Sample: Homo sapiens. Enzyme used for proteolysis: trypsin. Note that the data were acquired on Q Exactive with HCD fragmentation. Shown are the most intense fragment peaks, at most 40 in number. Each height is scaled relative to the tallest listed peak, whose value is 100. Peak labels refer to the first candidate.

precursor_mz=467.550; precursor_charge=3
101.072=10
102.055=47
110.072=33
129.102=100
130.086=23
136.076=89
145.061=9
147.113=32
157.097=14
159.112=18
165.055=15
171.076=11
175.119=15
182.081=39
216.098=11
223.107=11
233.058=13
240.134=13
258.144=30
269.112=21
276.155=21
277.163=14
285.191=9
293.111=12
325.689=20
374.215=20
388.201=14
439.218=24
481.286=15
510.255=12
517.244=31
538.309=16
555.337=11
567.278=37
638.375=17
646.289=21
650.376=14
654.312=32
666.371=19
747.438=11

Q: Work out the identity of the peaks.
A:
- y1, 147.113
- y2, 276.155
- y3, 439.218
- y4, 510.255
- y5, 567.278
- y6, 654.312
- b3, 285.191
- b4, 388.201
- b5, 517.244
- b6, 646.289
- y1-H2O, 129.102
- y1-NH3, 130.086
- y2-H2O, 258.144
- internal SG, 145.061
- internal GV, 157.097
- internal SGA, 216.098
- internal CE, 233.058
- internal YE, 293.111
- E immonium, 102.055
- Y immonium, 136.076

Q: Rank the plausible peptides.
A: KGVCEETSGAYEK
Confidence: very high, 99%

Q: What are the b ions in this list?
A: b3, b4, b5 and b6.

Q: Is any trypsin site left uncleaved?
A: Missed sites: 1, after K1.

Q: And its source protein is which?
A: Protein AMBP (AMBP, P02760), residues 88 to 100.

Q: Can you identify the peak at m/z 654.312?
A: m/z 654.312 is labelled y6, which refers to the last 6 residues (SGAYEK), charge 1+.